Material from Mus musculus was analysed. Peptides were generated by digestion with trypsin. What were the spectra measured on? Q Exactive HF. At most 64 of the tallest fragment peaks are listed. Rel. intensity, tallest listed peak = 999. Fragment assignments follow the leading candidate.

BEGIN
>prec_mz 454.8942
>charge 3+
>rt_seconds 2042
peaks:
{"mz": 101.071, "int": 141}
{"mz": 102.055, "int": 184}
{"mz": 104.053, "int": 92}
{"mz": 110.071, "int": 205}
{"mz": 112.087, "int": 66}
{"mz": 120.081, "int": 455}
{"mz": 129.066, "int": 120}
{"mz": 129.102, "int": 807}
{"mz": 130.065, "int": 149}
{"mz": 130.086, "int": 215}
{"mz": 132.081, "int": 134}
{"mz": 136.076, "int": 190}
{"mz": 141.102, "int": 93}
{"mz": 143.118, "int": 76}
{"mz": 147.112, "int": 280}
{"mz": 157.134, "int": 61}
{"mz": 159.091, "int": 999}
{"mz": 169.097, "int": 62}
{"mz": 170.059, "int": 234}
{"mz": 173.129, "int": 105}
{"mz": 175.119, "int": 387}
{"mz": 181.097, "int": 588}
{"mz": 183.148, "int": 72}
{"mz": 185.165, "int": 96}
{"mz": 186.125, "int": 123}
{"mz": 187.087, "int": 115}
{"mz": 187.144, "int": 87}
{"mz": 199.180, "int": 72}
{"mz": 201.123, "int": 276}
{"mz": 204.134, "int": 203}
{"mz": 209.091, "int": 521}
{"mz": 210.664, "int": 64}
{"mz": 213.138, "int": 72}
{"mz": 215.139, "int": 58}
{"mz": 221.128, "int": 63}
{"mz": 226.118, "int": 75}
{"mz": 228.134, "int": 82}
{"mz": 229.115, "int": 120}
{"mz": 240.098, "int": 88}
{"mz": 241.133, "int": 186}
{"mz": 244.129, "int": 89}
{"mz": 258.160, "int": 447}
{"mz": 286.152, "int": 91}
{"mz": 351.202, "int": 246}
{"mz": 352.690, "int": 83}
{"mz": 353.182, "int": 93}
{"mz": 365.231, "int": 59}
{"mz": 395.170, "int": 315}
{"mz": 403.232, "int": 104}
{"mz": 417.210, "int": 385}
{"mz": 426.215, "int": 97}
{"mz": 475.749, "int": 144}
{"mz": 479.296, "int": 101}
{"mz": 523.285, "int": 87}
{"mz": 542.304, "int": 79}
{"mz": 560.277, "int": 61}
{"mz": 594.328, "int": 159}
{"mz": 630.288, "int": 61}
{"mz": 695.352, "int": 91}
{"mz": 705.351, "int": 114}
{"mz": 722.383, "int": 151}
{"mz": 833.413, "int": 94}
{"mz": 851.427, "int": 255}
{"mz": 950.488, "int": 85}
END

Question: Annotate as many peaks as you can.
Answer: imm(Q) = 101.07 | a1 = 102.06 | imm(F) = 120.08 | y1-H2O = 129.10 | y1-NH3 = 130.09 | y1 = 147.11 | imm(W) = 159.09 | y2-H2O = 186.13 | y2 = 204.13 | b2-H2O = 209.09 | int. DK = 244.13 | int. WV-CO = 258.16 | int. WV = 286.15 | y3 = 351.20 | y6-H2O++ = 352.69 | y6-NH3++ = 353.18 | b3-H2O = 395.17 | y7-H2O++ = 417.21 | y7++ = 426.22 | y8++ = 475.75 | y4 = 479.30 | y9-NH3++ = 560.28 | y5 = 594.33 | y6-NH3 = 705.35 | y6 = 722.38 | y7-H2O = 833.41 | y7 = 851.43 | y8 = 950.49

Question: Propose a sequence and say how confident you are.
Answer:
- EPWVEQDKFGK (99%)

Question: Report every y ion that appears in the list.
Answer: y1, y2, y3, y4, y5, y6, y7 and y8.

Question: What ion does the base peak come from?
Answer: m/z 159.091, ion imm(W), the immonium ion of tryptophan.

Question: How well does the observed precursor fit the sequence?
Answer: Since the calculated m/z is 454.8945, the error works out to -0.6 ppm.

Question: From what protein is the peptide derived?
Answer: 4-hydroxyphenylpyruvate dioxygenase (Hpd, P49429), residues 120 to 130.